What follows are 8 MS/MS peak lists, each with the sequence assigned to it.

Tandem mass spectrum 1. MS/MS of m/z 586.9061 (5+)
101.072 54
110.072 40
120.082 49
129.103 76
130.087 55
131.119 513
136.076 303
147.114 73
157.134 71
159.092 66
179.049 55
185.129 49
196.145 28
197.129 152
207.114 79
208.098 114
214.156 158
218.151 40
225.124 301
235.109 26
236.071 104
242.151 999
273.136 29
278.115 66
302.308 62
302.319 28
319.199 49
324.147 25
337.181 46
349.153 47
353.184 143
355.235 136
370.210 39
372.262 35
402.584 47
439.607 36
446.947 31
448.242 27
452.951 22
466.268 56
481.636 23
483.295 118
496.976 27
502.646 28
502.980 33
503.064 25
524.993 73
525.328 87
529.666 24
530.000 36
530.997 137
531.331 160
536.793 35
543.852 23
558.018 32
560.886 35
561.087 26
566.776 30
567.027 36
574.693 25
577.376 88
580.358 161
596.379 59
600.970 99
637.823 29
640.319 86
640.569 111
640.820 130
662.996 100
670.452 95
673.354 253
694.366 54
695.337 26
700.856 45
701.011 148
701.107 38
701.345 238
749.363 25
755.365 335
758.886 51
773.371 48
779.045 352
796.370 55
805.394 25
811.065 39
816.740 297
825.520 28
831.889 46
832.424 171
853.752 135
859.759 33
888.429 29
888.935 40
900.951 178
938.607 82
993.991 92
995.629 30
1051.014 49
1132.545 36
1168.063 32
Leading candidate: LQLQLAYNWHFELSDRKDPQETAK [0.99]
Fragment annotation:
101.072 → Q immonium
110.072 → H immonium
120.082 → F immonium
129.103 → y1-H2O
130.087 → y1-NH3
136.076 → Y immonium
147.114 → y1
157.134 → int LA-CO
159.092 → W immonium
185.129 → int LA
207.114 → int AY-CO
214.156 → a2
218.151 → y2
225.124 → b2-NH3
235.109 → int AY
242.151 → b2
278.115 → int YN
319.199 → y3
324.147 → int WH
337.181 → y6++
349.153 → int AYN
355.235 → b3
370.210 → int QLQ
448.242 → y4
466.268 → b4-NH3
483.295 → b4
536.793 → y9++
596.379 → b5
600.970 → y15+++
637.823 → y11++
662.996 → y16+++
673.354 → y6
694.366 → y12++
701.011 → y17+++
701.345 → y17+++ isotope
755.365 → y18+++
758.886 → y13++
779.045 → y19+++
816.740 → y20+++
832.424 → y14++
900.951 → y15++
993.991 → y16++
1051.014 → y17++
1132.545 → y18++
1168.063 → y19++

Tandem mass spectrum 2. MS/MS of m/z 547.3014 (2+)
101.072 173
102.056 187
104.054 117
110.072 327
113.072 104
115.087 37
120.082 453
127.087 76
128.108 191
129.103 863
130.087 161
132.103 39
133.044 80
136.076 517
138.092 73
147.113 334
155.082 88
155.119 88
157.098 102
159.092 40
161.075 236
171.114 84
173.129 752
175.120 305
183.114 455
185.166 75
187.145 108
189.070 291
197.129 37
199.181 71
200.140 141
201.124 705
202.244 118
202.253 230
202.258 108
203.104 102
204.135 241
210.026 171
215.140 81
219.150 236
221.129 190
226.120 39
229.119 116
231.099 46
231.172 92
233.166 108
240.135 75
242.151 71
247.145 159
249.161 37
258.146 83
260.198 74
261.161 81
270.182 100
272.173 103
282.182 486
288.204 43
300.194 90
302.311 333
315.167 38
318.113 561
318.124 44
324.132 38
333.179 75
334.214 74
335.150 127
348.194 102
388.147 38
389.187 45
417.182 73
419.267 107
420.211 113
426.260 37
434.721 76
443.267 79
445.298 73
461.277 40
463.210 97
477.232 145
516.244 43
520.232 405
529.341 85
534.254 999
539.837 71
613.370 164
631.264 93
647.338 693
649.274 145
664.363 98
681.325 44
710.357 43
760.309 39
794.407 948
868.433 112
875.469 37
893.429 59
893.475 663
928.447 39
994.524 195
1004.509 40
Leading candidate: VTVFLGGSEGK [0.99]
Fragment annotation:
102.056 → E immonium
120.082 → F immonium
129.103 → y1-H2O
130.087 → y1-NH3
147.113 → y1
171.114 → int LG
173.129 → a2
183.114 → b2-H2O
201.124 → b2
204.135 → y2
219.150 → int VF-CO
233.166 → int FL-CO
247.145 → int VF
261.161 → int FL
282.182 → b3-H2O
300.194 → b3
315.167 → y3-H2O
333.179 → y3
348.194 → int TVF
420.211 → y4
461.277 → int TVFL
477.232 → y5
516.244 → y6-H2O
534.254 → y6
647.338 → y7
794.407 → y8
875.469 → y9-H2O
893.475 → y9
994.524 → y10

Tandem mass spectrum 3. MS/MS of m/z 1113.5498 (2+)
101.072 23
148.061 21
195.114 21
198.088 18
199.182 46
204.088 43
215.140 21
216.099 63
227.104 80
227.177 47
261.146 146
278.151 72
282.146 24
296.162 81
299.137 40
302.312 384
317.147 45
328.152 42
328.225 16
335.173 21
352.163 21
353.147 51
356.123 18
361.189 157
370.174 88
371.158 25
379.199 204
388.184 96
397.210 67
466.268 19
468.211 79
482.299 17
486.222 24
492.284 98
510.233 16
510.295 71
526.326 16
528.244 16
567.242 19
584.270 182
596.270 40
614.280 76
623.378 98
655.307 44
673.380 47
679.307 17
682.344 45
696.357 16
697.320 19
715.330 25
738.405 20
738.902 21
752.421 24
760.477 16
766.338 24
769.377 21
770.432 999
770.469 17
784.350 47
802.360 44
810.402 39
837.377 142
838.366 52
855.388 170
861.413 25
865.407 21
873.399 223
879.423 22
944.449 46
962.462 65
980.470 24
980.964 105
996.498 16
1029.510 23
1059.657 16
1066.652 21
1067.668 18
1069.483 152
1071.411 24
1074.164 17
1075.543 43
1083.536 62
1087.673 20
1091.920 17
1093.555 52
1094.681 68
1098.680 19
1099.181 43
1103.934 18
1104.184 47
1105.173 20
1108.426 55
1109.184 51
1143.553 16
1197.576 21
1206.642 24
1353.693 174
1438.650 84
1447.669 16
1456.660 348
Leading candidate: QSTAPETSAPINSGDPPTTILE [0.99]
Fragment annotation:
101.072 → a1
148.061 → y1
195.114 → int PP
198.088 → b2-H2O
199.182 → int IL-CO
215.140 → int TI
216.099 → b2
227.104 → int PE
227.177 → int IL
261.146 → y2
278.151 → int PPT-H2O
296.162 → int PPT
299.137 → b3-H2O
317.147 → b3
328.152 → int PET
328.225 → int TIL
370.174 → b4-H2O
371.158 → b4-NH3
388.184 → b4
397.210 → int PPTT
468.211 → b5-NH3
486.222 → int PETSA
510.295 → int PPTTI
526.326 → int PTTIL
584.270 → int PINSGD
596.270 → b6-H2O
614.280 → b6
623.378 → int PPTTIL
673.380 → y6
697.320 → b7-H2O
715.330 → b7
752.421 → y7-H2O
770.432 → y7
784.350 → b8-H2O
802.360 → b8
855.388 → b9-H2O
873.399 → b9
1029.510 → y10
1083.536 → b11
1143.553 → y11
1197.576 → b12
1353.693 → y13
1438.650 → b15-H2O
1456.660 → b15

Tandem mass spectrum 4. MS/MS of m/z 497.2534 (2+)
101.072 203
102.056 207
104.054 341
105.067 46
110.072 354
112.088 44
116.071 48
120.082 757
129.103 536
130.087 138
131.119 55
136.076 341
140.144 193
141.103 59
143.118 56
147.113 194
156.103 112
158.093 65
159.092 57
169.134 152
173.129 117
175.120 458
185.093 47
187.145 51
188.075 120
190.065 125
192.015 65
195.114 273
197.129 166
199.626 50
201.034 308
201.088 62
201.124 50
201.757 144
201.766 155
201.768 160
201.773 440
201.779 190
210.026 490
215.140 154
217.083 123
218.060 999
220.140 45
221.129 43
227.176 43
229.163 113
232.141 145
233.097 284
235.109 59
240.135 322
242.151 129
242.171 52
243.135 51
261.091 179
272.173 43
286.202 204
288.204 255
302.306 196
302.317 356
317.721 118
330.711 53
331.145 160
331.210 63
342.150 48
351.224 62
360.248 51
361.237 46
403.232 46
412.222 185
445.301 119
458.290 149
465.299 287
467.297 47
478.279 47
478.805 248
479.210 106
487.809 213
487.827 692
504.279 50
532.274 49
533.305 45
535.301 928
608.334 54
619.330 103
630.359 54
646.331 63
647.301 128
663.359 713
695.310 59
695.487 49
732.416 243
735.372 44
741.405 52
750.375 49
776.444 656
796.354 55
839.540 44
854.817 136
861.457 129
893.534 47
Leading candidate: GC[Carbamidomethyl]LQGFVGR [0.99]
Fragment annotation:
101.072 → Q immonium
112.088 → R-NH3 immonium
120.082 → F immonium
158.093 → y1-NH3
175.120 → y1
190.065 → a2
218.060 → b2
232.141 → y2
331.145 → b3
331.210 → y3
478.279 → y4
535.301 → y5
646.331 → y6-NH3
663.359 → y6
776.444 → y7

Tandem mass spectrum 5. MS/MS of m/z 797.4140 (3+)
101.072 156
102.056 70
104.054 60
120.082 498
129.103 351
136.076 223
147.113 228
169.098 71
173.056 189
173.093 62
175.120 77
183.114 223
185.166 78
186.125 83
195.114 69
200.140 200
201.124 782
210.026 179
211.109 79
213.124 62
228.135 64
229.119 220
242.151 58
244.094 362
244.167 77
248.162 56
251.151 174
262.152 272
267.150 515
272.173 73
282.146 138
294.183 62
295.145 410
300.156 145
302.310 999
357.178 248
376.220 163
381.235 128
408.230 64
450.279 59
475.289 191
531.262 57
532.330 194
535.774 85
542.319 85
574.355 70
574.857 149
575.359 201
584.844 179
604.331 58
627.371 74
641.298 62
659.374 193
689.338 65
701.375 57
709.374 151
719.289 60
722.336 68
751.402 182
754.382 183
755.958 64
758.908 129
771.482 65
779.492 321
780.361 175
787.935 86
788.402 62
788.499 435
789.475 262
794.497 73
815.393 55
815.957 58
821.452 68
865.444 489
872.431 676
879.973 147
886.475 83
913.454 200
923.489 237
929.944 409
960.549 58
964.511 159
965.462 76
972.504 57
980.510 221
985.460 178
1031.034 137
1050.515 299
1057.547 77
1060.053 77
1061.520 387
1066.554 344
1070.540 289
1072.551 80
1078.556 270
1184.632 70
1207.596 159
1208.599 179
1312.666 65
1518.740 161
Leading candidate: ASNPYRVPANLENVNFEVQTK [0.99]
Fragment annotation:
101.072 → Q immonium
102.056 → E immonium
120.082 → F immonium
129.103 → y1-H2O
136.076 → Y immonium
147.113 → y1
248.162 → y2
357.178 → int NLE
376.220 → y3
475.289 → y4
535.774 → b10++
604.331 → y5
689.338 → b6
751.402 → y6
754.382 → b14-H2O++
788.402 → b7
865.444 → y7
964.511 → y8
1061.520 → y9-NH3
1070.540 → b10
1078.556 → y9
1207.596 → y10
1208.599 → y10 isotope
1312.666 → b12

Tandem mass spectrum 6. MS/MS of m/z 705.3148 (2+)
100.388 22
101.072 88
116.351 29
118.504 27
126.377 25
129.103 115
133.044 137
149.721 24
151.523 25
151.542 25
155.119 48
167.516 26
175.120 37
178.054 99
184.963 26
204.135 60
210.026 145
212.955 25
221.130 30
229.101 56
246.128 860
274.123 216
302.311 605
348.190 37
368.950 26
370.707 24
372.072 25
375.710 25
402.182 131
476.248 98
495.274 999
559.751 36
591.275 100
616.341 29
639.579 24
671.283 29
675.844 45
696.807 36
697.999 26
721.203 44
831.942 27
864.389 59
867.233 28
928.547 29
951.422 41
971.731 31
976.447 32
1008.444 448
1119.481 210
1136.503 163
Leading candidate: C[Carbamidomethyl]LQGSC[Carbamidomethyl]LDQGSGK [0.99]
Fragment annotation:
101.072 → Q immonium
129.103 → y1-H2O
133.044 → a1
204.135 → y2
246.128 → a2
274.123 → b2
348.190 → y4
402.182 → b3
476.248 → y5
559.751 → y11-H2O++
591.275 → y6
696.807 → p-NH3++
864.389 → y8
951.422 → y9
1008.444 → y10
1119.481 → y11-NH3
1136.503 → y11

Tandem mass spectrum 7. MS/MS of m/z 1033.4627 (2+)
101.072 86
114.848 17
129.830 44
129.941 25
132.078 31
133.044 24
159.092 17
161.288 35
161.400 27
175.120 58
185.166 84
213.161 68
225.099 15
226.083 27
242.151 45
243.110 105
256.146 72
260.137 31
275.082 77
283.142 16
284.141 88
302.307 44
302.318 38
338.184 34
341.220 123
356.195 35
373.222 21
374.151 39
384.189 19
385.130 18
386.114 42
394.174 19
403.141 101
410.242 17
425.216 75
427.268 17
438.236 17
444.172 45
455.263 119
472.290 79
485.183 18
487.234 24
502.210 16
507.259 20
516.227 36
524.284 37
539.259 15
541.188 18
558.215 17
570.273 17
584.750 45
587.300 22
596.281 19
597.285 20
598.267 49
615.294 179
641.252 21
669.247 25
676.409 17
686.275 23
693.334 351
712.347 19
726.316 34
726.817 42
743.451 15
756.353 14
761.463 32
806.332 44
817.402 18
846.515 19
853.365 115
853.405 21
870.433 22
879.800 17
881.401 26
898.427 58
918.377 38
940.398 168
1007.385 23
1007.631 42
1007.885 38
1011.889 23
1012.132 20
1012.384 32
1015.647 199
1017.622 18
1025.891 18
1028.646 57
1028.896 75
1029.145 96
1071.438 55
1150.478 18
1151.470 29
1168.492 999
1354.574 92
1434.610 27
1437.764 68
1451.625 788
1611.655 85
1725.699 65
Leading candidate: VLQNC[Carbamidomethyl]PWPMSC[Carbamidomethyl]PGNSYR [0.99]
Fragment annotation:
101.072 → Q immonium
133.044 → C(cam) immonium
159.092 → W immonium
175.120 → y1
185.166 → a2
213.161 → b2
242.151 → int LQ
243.110 → int QN
256.146 → int PW-CO
275.082 → int NC[Carbamidomethyl]
284.141 → int PW
338.184 → y2
341.220 → b3
356.195 → int LQN
403.141 → int QNC[Carbamidomethyl]
425.216 → y3
427.268 → a4
438.236 → b4-NH3
444.172 → int C[Carbamidomethyl]PW
455.263 → b4
502.210 → int WPMS
516.227 → int LQNC[Carbamidomethyl]
539.259 → y4
558.215 → int NC[Carbamidomethyl]PW
584.750 → y10++
587.300 → a5
596.281 → y5
597.285 → b5-H2O
598.267 → b5-NH3
615.294 → b5
693.334 → y6
712.347 → b6
726.316 → y12++
726.817 → y12++ isotope
806.332 → y13++
853.365 → y7
870.433 → a7
881.401 → b7-NH3
898.427 → b7
918.377 → y15-H2O++
940.398 → y8
1071.438 → y9
1150.478 → y10-H2O
1151.470 → y10-NH3
1168.492 → y10
1354.574 → y11
1434.610 → y12-NH3
1451.625 → y12
1611.655 → y13
1725.699 → y14

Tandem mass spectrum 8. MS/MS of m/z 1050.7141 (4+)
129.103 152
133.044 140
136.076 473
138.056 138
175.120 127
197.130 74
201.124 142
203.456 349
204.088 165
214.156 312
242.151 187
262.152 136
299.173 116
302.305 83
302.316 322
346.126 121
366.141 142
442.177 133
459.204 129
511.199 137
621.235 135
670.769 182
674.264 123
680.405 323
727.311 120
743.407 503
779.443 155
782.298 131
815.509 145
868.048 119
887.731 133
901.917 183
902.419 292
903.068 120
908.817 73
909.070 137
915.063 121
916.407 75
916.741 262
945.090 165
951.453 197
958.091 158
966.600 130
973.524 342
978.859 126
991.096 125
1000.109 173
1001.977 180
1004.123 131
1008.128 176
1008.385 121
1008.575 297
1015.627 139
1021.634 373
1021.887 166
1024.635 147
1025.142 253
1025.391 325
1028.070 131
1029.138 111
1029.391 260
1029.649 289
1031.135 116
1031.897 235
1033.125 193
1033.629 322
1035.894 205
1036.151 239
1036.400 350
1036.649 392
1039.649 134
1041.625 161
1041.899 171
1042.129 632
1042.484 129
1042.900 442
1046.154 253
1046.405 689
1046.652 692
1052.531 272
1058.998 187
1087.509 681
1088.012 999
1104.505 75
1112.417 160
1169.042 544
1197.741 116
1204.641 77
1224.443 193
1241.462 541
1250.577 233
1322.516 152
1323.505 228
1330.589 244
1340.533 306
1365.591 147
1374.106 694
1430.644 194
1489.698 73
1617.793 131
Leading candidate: QLGC[Carbamidomethyl]C[Carbamidomethyl]YNSEEVISC[Carbamidomethyl]YYGNTVTSHC[Carbamidomethyl]TQDGHFSIAVSR [0.99]
Fragment annotation:
133.044 → C(cam) immonium
136.076 → Y immonium
175.120 → y1
214.156 → a2
242.151 → b2
262.152 → y2
299.173 → b3
346.126 → int SEE
442.177 → b4-NH3
459.204 → b4
779.443 → y7
782.298 → b6
901.917 → y16++
902.419 → y16++ isotope
916.407 → y24+++
951.453 → y17++
973.524 → y9
1001.977 → y18++
1058.998 → y19++
1087.509 → y20++
1088.012 → y20++ isotope
1112.417 → b9
1169.042 → y21++
1224.443 → b10-NH3
1241.462 → b10
1250.577 → y22++
1322.516 → b11-H2O
1323.505 → b11-NH3
1330.589 → y23++
1340.533 → b11
1365.591 → y24-NH3++
1374.106 → y24++
1430.644 → y25++

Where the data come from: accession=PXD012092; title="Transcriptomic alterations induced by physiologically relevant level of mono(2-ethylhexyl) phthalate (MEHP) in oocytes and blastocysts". The sample material stems from Bos taurus. The study tests whether a physiologically relevant residual level of MEHP (20 nM) during in vitro maturation of bovine oocytes alters the oocytes and the blastocysts derived from them. The oocytes were matured with or without MEHP for 22 h, and a feasibility proteomic comparison was made on pools of 200 mature oocytes per group (control and MEHP). The digest was prepared with trypsin. MS instrument: Q Exactive.